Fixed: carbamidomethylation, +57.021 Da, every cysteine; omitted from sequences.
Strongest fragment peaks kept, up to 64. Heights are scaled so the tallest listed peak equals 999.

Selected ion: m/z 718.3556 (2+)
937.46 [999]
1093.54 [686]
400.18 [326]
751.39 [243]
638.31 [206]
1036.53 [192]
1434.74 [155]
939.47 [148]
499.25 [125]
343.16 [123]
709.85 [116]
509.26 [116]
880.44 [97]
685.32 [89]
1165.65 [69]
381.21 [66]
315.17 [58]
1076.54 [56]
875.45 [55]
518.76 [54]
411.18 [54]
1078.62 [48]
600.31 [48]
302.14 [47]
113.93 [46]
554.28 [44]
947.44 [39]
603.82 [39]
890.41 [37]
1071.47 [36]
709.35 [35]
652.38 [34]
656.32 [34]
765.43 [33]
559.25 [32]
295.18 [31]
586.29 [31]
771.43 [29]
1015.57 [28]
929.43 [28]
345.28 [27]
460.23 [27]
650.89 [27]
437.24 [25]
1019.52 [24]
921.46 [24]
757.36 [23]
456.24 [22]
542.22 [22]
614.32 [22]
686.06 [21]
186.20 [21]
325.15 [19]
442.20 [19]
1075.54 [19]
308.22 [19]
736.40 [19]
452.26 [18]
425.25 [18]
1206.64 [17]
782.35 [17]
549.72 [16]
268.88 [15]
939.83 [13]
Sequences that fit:
* (+43.01)-GELGVGELEGASFK, very likely, 90%
Modified residues: carbamylation on the N-terminus; Theoretical neutral mass: 1434.6991 Da; Explained intensity: 71%; Organism: Periconia digitata; Neutral mass: 1434.697 Da
Explained peaks: 315.17 is a3, 325.15 is b3-H2O, 343.16 is b3, 381.21 is y3, 400.18 is b4, 452.26 is y4, 460.23 is y9-H2O^2, 499.25 is b5, 509.26 is y5, 603.82 is y12^2, 638.31 is y6, 685.32 is b7, 709.35 is precursor-H2O^2, 709.85 is precursor-NH3^2, 751.39 is y7, 880.44 is y8, 937.46 is y9, 1019.52 is y10-NH3, 1036.53 is y10, 1075.54 is y11-H2O, 1076.54 is y11-NH3, 1093.54 is y11, 1206.64 is y12

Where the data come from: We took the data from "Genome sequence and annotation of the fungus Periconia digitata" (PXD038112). Source organism: Periconia digitata. Experimental condition: strain: Y3 (CNCM I-4278); material: mycelium. Enzymatic digestion was performed using trypsin. Data acquired on timsTOF Pro.